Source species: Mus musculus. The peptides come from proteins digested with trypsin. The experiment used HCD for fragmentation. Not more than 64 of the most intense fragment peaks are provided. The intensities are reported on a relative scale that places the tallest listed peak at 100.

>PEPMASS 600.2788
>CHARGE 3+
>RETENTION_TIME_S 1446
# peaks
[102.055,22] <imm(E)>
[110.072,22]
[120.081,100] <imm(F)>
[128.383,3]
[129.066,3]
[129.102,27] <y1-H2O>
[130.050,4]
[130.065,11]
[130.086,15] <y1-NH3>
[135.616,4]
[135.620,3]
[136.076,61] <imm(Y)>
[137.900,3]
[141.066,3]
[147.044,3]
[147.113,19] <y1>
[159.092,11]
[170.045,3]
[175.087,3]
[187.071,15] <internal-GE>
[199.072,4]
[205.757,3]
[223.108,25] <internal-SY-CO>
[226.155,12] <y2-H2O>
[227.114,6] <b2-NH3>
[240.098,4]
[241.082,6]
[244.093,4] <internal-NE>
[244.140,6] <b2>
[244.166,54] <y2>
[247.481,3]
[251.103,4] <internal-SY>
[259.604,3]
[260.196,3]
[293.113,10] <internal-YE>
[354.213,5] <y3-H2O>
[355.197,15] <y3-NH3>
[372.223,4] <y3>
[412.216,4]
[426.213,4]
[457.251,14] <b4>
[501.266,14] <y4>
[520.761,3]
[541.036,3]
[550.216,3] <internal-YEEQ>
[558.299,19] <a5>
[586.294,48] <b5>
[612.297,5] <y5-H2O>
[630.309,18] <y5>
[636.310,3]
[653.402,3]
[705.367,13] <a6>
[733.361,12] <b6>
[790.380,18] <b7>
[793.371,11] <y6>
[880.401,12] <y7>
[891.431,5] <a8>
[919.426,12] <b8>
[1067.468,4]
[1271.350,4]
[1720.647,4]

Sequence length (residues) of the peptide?
Residue count: 15.

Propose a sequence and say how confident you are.
- SRVNEFGESYEEQPK (99%)

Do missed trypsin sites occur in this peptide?
No cut occurred after R2, so the count is 1.